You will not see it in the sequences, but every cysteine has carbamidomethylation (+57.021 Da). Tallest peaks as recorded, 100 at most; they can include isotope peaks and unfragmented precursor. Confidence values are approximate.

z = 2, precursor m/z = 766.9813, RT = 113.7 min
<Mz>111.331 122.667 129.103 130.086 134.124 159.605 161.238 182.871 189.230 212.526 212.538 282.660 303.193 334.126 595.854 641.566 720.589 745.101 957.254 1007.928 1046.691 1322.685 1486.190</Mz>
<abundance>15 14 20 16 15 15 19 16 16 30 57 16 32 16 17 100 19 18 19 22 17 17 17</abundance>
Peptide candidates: none found

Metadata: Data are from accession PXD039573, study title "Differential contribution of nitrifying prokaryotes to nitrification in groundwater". The sample was obtained from Escherichia coli. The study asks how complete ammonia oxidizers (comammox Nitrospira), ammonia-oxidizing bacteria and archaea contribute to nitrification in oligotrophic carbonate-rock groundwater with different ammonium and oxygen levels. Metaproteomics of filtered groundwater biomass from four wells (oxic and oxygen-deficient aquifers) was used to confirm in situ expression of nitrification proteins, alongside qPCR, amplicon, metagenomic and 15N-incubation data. Recorded for this sample: material: groundwater filter biomass (0.2 µm); setting: karstic carbonate rock aquifer groundwater; extract: phenol-chloroform protein extract, in-gel tryptic digest. enzyme=trypsin. Instrument used: Q Exactive HF. Fragmentation used: HCD.